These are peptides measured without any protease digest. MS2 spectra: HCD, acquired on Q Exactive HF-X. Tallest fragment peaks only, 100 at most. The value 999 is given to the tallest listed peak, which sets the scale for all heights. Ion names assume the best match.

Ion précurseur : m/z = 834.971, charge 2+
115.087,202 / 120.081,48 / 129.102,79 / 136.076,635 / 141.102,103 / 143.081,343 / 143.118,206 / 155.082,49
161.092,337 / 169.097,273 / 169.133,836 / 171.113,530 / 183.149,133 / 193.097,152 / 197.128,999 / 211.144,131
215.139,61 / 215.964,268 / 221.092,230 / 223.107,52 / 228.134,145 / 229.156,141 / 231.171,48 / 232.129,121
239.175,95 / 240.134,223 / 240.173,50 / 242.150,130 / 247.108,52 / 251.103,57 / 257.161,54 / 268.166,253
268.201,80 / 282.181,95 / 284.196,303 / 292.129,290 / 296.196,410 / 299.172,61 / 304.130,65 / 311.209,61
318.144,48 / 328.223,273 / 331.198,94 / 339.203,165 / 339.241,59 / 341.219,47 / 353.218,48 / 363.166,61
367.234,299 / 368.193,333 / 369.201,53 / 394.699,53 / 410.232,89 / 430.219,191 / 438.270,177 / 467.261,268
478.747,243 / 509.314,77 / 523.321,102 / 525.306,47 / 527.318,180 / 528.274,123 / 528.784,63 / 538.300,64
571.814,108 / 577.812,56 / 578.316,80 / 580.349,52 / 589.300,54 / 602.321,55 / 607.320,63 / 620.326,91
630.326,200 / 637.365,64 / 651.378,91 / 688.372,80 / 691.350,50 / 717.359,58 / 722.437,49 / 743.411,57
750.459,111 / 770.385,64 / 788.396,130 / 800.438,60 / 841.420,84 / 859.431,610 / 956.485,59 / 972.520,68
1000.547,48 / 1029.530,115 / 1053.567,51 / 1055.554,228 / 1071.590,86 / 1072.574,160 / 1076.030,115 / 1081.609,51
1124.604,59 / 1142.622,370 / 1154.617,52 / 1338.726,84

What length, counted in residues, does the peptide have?
18 residues long.

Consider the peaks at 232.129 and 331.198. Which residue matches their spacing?
Peak-to-peak difference 99.069; matches valine (V), residue mass 99.068.

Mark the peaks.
[(161.092, "y2"), (232.129, "y3"), (331.198, "y4"), (527.318, "y6"), (171.113, "b2"), (284.196, "b3"), (523.321, "b6"), (651.378, "b7"), (750.459, "b8"), (1000.547, "b10"), (1071.590, "b11"), (1142.622, "b12"), (1338.726, "b14"), (143.081, "y2-H2O"), (1053.567, "b11-H2O"), (1124.604, "b12-H2O"), (143.118, "a2"), (240.134, "internal-PAA"), (242.150, "internal-VAA"), (268.166, "internal-APV"), (282.181, "internal-LPA"), (296.196, "internal-PVV"), (299.172, "internal-AQV"), (339.203, "internal-AAPV"), (341.219, "internal-VVAA"), (353.218, "internal-LPAA"), (367.234, "internal-APVV"), (368.193, "internal-PAAQ"), (438.270, "internal-PVVAA"), (467.261, "internal-PAAQV"), (630.326, "internal-PAAQVY"), (136.076, "immonium Y")]

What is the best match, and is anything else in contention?
GLLPAAQVYSAAPVVAAA
Assignment confidence: confident

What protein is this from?
Cuticle protein (HERILL_LOCUS7065, A0A7R8YT47), residues 39 to 56; the same sequence is also encoded elsewhere (other genes: 10).

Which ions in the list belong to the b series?
b2, b3, b6, b7, b8, b10, b11, b12 and b14.

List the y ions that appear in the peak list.
y2, y3, y4 and y6.

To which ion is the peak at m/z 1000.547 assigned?
m/z 1000.547 is labelled b10, which refers to the first 10 residues (GLLPAAQVYS), charge 1+.